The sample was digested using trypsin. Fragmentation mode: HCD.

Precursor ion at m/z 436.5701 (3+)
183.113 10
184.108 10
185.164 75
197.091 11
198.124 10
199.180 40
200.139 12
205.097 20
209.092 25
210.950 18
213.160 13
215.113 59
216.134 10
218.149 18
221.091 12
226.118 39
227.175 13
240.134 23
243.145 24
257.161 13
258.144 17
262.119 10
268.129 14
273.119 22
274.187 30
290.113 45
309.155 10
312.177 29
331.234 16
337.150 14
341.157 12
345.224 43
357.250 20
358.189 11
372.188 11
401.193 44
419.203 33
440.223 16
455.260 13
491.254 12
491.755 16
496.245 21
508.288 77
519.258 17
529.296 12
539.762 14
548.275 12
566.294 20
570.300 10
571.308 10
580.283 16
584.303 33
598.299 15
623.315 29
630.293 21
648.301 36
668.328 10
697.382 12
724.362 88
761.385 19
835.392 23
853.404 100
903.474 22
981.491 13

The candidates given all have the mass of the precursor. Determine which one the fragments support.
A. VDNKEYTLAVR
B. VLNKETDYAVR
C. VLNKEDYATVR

B, i.e. VLNKETDYAVR. The counts of b and y ions that match are 2 for A, 10 for B and 7 for C.

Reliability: confident
Fragment ions: a2 = 185.164, b2 = 213.160, y2-17 = 257.161, y2 = 274.187, y3 = 345.224, int(NKE) = 372.188, y8^2+ = 491.254, y4 = 508.288, y9-17^2+ = 539.762, y9^2+ = 548.275, y5 = 623.315, y6 = 724.362, y7-18 = 835.392, y7 = 853.404, y8 = 981.491